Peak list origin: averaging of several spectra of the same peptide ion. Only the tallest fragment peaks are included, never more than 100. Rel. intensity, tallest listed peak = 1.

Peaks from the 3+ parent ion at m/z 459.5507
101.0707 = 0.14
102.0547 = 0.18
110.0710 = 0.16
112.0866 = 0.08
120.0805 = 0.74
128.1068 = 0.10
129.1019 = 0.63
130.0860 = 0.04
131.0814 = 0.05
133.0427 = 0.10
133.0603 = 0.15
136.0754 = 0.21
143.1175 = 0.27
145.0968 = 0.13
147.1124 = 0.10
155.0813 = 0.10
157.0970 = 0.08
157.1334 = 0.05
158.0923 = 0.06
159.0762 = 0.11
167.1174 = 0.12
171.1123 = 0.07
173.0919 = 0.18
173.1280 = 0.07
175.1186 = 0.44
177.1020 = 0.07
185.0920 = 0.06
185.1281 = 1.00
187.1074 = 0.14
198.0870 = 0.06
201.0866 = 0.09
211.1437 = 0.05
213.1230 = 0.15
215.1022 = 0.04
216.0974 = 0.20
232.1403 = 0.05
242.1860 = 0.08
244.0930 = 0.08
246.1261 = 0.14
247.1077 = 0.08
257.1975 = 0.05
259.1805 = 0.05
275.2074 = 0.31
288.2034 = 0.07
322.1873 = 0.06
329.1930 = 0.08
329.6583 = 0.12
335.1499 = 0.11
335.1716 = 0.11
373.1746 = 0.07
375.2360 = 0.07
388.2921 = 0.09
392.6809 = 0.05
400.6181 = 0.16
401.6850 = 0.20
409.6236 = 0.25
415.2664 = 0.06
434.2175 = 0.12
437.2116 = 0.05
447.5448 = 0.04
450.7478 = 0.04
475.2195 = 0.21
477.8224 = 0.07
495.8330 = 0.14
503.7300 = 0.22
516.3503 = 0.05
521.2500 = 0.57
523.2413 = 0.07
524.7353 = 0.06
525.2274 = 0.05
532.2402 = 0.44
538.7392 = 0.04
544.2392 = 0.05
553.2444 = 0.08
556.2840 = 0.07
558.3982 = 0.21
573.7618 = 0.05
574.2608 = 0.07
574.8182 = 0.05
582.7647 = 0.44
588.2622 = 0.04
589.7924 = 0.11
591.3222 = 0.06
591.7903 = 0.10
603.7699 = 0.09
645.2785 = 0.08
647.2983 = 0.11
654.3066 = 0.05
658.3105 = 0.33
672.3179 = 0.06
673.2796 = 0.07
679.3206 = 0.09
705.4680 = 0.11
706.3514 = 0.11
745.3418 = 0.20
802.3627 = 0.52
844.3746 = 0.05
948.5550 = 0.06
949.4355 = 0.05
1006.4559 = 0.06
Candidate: (+42.01)-GLTGGFGSHSVC(+57.02)R
ID confidence: very strong, 99%
Molecular formula: C57H89N19O19S; Calculated monoisotopic mass: 1375.6303 Da; Intensity explained: 50%; Order not shown by the fragments: G1-L2
Peak identities: 185.1281: a_2, 120.0805: Imm-F, 521.2500: y_4, 802.3627: y_7, 175.1186: y_1, 532.2402: y_10(2+), 582.7647: y_11(2+), 658.3105: y_5, 503.7300: y_9(2+), 475.2195: y_8(2+), 401.6850: y_7(2+), 745.3418: y_6, 216.0974: internal-TGG, 110.0710: Imm-H, 213.1230: b_2, 187.1074: internal-SV, 329.6583: y_5(2+), 434.2175: y_3, 159.0762: internal-TG, 335.1499: y_2, 133.0427: Imm-C(cam), 112.0866: Imm-R-NH3, 373.1746: y_6(2+), 574.2608: y_11-H2O(2+) iso1, 1006.4559: y_9, 198.0870: internal-TGG-H2O, 158.0923: y_1-NH3, 573.7618: y_11-H2O(2+), 392.6809: y_7-H2O(2+), 949.4355: y_8, 131.0814: internal-TG-CO

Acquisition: The sample was sourced from Homo sapiens. Fragmentation: HCD.